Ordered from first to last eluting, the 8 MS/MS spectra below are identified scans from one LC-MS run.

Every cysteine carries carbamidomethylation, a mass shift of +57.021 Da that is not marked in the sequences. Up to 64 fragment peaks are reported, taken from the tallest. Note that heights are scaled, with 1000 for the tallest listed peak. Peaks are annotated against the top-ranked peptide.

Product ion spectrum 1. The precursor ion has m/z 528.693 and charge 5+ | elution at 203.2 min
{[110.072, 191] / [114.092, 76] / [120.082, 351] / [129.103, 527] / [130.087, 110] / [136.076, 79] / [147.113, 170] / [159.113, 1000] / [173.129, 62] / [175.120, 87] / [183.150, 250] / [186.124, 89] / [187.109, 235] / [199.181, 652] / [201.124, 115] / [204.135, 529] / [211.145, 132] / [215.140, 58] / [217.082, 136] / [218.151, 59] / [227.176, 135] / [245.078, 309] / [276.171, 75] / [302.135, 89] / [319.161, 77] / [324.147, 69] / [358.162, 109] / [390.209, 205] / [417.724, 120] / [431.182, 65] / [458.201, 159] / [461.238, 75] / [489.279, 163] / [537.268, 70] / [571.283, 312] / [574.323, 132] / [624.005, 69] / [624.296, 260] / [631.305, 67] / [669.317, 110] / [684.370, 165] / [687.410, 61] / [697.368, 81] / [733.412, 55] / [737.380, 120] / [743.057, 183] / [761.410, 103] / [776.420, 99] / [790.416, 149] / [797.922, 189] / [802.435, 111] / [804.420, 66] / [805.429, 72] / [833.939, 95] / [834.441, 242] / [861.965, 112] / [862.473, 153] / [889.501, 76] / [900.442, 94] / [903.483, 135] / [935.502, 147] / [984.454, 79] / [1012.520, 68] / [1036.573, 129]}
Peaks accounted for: imm(H) 110.07 | imm(F) 120.08 | y1-H2O 129.10 | y1-NH3 130.09 | y1 147.11 | int. IS-CO 173.13 | int. PL-CO 183.15 | y2-H2O 186.12 | y2-NH3 187.11 | a2 199.18 | int. IS 201.12 | y2 204.14 | int. PL 211.15 | int. DE-CO 217.08 | b2 227.18 | int. DE 245.08 | int. FK 276.17 | y3-NH3 302.14 | y3 319.16 | int. DEI 358.16 | y8²⁺ 417.72 | int. SVDE 431.18 | y5 537.27 | y17³⁺ 624.01 | y6 624.30 | int. PLSFAD 631.31 | y7 737.38 | y20³⁺ 743.06 | y15²⁺ 797.92 | y8 834.44 | y16²⁺ 861.97 | y16²⁺+i 862.47 | y17²⁺ 935.50
Leading candidate: IISVDEIFKIERPGAHPLSFADGK (prob. 99%)
Modified residues: none | Cleavages seen: 12 of 23 | Protein: E3 ubiquitin-protein ligase UHRF2 (UHRF2, Q96PU4) | Species: Homo sapiens

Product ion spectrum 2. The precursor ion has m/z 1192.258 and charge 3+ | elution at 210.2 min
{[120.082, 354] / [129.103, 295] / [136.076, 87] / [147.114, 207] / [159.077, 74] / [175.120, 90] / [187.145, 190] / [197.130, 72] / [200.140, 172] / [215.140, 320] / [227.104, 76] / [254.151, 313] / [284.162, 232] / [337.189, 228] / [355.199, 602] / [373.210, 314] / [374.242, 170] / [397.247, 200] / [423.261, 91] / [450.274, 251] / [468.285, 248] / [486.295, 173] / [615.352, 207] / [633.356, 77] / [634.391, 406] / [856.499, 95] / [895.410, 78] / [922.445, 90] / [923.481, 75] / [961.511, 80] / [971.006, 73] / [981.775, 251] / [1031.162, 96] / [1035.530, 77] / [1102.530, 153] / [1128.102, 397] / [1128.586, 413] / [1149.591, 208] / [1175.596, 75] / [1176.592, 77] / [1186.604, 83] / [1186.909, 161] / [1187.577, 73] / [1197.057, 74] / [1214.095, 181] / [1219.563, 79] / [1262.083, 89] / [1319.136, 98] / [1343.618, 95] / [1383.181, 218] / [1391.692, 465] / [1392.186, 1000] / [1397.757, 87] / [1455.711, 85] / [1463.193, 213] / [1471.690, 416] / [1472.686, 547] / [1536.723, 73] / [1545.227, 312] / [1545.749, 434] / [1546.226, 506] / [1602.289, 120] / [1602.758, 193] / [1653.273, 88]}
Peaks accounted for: imm(F) 120.08 | y1-H2O 129.10 | y1 147.11 | b2 159.08 | int. LT-CO 187.15 | int. LT-H2O 197.13 | int. LT 215.14 | int. PE 227.10 | b3-H2O 254.15 | b4-H2O 355.20 | b4 373.21 | y3 374.24 | b5-H2O 468.29 | b5 486.30 | b6-H2O 615.35 | b6 633.36 | y5 634.39 | y16²⁺ 971.01 | y18²⁺ 1128.10 | y19-H2O²⁺ 1176.59 | y20²⁺ 1214.10 | y23-NH3²⁺ 1383.18 | y23²⁺ 1391.69 | y23²⁺+i 1392.19 | y11 1397.76 | y24-NH3²⁺ 1463.19 | y24²⁺ 1471.69 | y25-NH3²⁺ 1536.72 | y25²⁺ 1545.23
Leading candidate: ASLTLFCPEEGDWKNSNLDRHNLQDFINIK (prob. 90%)
Modified residues: only the fixed ones | Cleavages seen: 12 of 29 | Protein: Microtubule-associated protein 1B (MAP1B, P46821) | Species: Homo sapiens

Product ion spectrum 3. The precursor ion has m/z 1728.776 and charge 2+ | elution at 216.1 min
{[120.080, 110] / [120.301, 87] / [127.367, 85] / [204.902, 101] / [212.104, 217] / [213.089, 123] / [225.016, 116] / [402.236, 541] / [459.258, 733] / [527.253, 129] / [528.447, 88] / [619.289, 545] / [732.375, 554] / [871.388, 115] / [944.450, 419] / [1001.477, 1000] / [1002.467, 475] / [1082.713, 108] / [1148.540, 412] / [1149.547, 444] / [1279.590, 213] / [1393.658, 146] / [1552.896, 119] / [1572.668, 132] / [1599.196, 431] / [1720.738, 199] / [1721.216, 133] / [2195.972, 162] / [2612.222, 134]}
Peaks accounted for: imm(F) 120.08 | int. PN 212.10 | int. PD 213.09 | y4 402.24 | y5 459.26 | y6 619.29 | y7 732.38 | y9 944.45 | y10 1001.48 | y11 1148.54 | y11+i 1149.55 | y12 1279.59
Leading candidate: LFPNSLDQTDMHGDSEYNIMFGPDICGPGTK (prob. 90%)
Modified residues: only the fixed ones | Cleavages seen: 8 of 30 | Protein: Calreticulin (CALR, P27797) | Species: Homo sapiens

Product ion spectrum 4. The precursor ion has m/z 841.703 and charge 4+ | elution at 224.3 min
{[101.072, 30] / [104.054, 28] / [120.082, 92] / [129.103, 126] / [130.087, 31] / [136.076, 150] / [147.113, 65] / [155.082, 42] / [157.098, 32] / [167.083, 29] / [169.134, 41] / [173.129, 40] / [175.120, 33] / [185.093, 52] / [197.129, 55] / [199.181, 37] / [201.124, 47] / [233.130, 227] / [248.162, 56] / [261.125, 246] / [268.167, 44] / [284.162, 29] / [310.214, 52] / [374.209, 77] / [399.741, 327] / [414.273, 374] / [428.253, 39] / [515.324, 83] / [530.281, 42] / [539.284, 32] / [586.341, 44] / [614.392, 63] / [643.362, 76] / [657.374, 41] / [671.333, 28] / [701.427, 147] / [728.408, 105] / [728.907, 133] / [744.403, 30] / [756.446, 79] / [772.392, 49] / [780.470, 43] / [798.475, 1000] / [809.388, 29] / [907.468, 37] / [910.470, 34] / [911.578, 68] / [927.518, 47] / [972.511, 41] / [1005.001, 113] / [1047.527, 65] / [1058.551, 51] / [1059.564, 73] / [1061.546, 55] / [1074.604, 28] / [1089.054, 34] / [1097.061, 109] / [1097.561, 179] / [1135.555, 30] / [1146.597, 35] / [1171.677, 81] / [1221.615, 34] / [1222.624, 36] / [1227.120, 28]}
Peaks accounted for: imm(Q) 101.07 | imm(M) 104.05 | y1-H2O 129.10 | y1-NH3 130.09 | imm(Y) 136.08 | y1 147.11 | int. PG 155.08 | int. PS-CO 157.10 | int. PS-H2O 167.08 | int. SL-CO 173.13 | int. PS 185.09 | int. SL 201.12 | int. PY-CO 233.13 | int. PY 261.13 | int. PGL 268.17 | int. PSV 284.16 | int. PYL 374.21 | y8²⁺ 399.74 | y4 414.27 | int. KDLA 428.25 | y5 515.32 | b5 530.28 | int. PSVTPG 539.28 | y11²⁺ 586.34 | y6 614.39 | b6 643.36 | y7 701.43 | b7 756.45 | y8-H2O 780.47 | y8 798.48 | b9 927.52 | b18²⁺ 1005.00 | b10 1058.55 | b19²⁺ 1061.55 | b20²⁺ 1097.06 | b20²⁺+i 1097.56 | y11 1171.68 | b11 1221.62 | b11+i 1222.62 | b22²⁺ 1227.12
Leading candidate: KMAAQIIGNMYSLTDQKDLAPYLPSVTPGLK (prob. 99%)
Modified residues: none | Cleavages seen: 16 of 30 | Protein: Stalled ribosome sensor GCN1 (GCN1, Q92616) | Species: Homo sapiens

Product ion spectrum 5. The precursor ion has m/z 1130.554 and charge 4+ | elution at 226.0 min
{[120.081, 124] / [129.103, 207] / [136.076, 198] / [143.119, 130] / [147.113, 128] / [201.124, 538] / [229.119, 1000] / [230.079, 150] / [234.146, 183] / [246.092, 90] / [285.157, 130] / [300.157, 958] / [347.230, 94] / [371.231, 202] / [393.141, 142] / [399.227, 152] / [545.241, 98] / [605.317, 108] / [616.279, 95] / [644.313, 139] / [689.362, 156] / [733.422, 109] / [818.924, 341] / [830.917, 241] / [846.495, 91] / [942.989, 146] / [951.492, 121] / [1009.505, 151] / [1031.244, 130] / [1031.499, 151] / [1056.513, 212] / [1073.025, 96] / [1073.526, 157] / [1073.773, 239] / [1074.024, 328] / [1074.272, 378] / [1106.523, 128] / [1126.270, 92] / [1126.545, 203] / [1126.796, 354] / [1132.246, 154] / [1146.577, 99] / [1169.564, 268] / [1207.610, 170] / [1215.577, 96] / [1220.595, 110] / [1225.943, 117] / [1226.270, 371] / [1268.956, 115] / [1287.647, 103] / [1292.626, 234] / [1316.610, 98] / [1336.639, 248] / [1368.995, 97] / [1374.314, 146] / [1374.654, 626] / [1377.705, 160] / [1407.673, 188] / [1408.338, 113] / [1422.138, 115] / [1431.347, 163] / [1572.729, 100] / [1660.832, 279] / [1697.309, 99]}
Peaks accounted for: imm(F) 120.08 | y1-H2O 129.10 | y1 147.11 | a2 201.12 | b2 229.12 | y2 234.15 | int. NM 246.09 | int. AVN 285.16 | b3 300.16 | y3 347.23 | a4 371.23 | b4 399.23 | y5 605.32 | b6 644.31 | y11²⁺ 689.36 | y6 733.42 | y14²⁺ 830.92 | y7 846.50 | y16-NH3²⁺ 942.99 | y16²⁺ 951.49 | y37⁴⁺ 1073.53 | y37⁴⁺+i 1073.77 | y37⁴⁺+2i 1074.02 | y37⁴⁺+3i 1074.27 | y19²⁺ 1146.58 | y31³⁺ 1225.94 | y31³⁺+i 1226.27 | y32³⁺ 1268.96 | y33³⁺ 1292.63 | y35³⁺ 1374.31 | y35³⁺+i 1374.65 | y11 1377.71 | y14 1660.83
Leading candidate: VEAVNMAEGIIHDTETKMEEFKDQLPADECNKLKEEISK (prob. 90%)
Modified residues: only the fixed ones | Cleavages seen: 16 of 38 | Protein: Stress-70 protein, mitochondrial (HSPA9, P38646) | Species: Homo sapiens

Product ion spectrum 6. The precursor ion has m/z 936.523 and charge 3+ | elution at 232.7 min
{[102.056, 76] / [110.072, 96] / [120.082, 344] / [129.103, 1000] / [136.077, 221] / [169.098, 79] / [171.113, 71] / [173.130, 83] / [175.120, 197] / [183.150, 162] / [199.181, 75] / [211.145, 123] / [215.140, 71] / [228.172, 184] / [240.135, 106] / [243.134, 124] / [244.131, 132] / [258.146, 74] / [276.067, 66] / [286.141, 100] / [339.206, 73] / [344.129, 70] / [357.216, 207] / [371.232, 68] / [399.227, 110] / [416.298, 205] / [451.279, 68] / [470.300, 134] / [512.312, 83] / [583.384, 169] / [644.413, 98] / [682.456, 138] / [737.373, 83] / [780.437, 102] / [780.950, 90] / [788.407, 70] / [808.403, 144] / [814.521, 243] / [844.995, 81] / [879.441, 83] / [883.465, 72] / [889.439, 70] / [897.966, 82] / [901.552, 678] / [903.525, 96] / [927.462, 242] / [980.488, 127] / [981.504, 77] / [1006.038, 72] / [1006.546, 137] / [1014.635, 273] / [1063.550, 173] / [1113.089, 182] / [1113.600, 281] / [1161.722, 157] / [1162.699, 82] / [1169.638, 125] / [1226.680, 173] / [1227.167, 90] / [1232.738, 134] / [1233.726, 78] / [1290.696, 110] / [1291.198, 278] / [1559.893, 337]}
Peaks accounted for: imm(E) 102.06 | imm(F) 120.08 | imm(Y) 136.08 | int. GL 171.11 | y1 175.12 | b2-NH3 211.15 | int. EL-CO 215.14 | b2 228.17 | int. KE-H2O 240.14 | int. EL 243.13 | int. DK 244.13 | int. KE 258.15 | int. DC 276.07 | b3-H2O 339.21 | b3 357.22 | int. KEL 371.23 | int. GLLD 399.23 | y3 416.30 | y8²⁺ 451.28 | b4 470.30 | b5 583.38 | y5 644.41 | b6 682.46 | y14²⁺ 780.44 | b13²⁺ 788.41 | y7 814.52 | y8 901.55 | y17²⁺ 1006.04 | y17²⁺+i 1006.55 | y9 1014.64 | y18²⁺ 1063.55 | y19²⁺ 1113.09 | y19²⁺+i 1113.60 | y10 1161.72 | y20²⁺ 1169.64 | y11 1232.74 | y22²⁺ 1290.70 | y22²⁺+i 1291.20 | y14 1559.89
Leading candidate: VKELLVDCYKPTEAFISGLLDKIR (prob. 99%)
Modified residues: only the fixed ones | Cleavages seen: 15 of 23 | Protein: Protein phosphatase 1 regulatory subunit 14B (PPP1R14B, Q96C90) | Species: Homo sapiens

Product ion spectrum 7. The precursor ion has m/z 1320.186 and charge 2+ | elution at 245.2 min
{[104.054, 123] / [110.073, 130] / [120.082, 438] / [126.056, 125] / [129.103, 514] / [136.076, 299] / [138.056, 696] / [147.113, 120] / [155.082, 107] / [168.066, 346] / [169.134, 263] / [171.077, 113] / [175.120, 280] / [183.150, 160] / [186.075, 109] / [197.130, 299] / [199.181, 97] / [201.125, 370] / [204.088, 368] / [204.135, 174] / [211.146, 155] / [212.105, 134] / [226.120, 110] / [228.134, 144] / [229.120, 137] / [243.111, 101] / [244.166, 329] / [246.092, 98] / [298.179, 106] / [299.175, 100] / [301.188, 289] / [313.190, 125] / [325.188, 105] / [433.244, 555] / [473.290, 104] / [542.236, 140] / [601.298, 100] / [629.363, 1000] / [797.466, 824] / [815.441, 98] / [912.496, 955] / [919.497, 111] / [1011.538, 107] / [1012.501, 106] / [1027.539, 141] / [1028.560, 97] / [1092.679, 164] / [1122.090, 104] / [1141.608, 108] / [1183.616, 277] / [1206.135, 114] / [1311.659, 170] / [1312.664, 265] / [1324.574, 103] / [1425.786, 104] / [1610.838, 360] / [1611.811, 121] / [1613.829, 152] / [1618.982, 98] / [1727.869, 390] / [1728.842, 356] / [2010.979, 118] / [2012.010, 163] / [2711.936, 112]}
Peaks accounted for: imm(M) 104.05 | y1-H2O 129.10 | y1 147.11 | a2 201.13 | y2 204.14 | b2 229.12 | int. PVT 298.18 | y4 433.24 | y6 629.36 | y7 815.44 | y8 912.50 | b9-H2O 1011.54 | b9-NH3 1012.50 | y9 1027.54 | y10 1183.62 | y21²⁺ 1206.14 | y11 1311.66 | y11+i 1312.66 | y14 1610.84 | b15 1727.87 | b17 2010.98
Leading candidate: IDMNLTDLLGELQRDPWPVTQGK (prob. 99%)
Modified residues: none | Cleavages seen: 11 of 22 | Protein: Protein transport protein Sec23B (SEC23B, Q15437) | Species: Homo sapiens

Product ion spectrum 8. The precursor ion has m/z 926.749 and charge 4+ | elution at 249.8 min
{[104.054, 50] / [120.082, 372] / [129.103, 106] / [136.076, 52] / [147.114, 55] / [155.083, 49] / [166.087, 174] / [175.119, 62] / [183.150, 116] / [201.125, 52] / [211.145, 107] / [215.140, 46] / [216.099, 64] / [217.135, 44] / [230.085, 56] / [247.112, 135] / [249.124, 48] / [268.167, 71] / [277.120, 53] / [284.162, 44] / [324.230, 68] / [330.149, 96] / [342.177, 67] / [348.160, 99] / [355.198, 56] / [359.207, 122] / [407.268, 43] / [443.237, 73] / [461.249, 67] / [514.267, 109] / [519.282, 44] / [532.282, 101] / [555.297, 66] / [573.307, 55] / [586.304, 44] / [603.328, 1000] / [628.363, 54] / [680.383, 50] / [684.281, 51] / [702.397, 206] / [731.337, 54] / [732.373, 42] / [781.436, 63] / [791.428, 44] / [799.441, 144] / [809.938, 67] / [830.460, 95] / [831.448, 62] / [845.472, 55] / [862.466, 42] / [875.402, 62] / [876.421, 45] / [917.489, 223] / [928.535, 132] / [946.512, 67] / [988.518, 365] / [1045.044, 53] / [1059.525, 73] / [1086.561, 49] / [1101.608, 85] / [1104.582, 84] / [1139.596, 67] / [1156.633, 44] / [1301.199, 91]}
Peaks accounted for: imm(M) 104.05 | imm(F) 120.08 | int. PG 155.08 | y1 175.12 | int. PL-CO 183.15 | int. SL 201.13 | int. PL 211.15 | int. TI 215.14 | int. SQ 216.10 | b2 247.11 | int. PGL 268.17 | b3-CH4SO 284.16 | int. PLL 324.23 | b3-H2O 330.15 | y3-NH3 342.18 | b3 348.16 | int. PEK 355.20 | y3 359.21 | b4-H2O 443.24 | b4 461.25 | b5-H2O 514.27 | b5 532.28 | int. PGLFGT 573.31 | y5-NH3 586.30 | y5 603.33 | y6 702.40 | b8-H2O 781.44 | b8 799.44 | y7 830.46 | y8 917.49 | b9 946.51 | y9 988.52 | y18²⁺ 1045.04 | b11-H2O 1086.56 | y10 1101.61 | b11 1104.58
Leading candidate: VM[+15.9949]TIAPGLFGTPLLTSLPEKVCNFLASQVPFPSR (prob. 90%)
Modified residues: oxidation on M2 | Cleavages seen: 16 of 33 | Protein: 3-hydroxyacyl-CoA dehydrogenase type-2 (HSD17B10, Q99714) | Species: Homo sapiens

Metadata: The sample was obtained from Homo sapiens. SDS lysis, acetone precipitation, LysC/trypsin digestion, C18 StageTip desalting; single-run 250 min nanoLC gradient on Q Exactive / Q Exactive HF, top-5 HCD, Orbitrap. Proteins were cut into peptides with trypsin. Ions fragmented via HCD.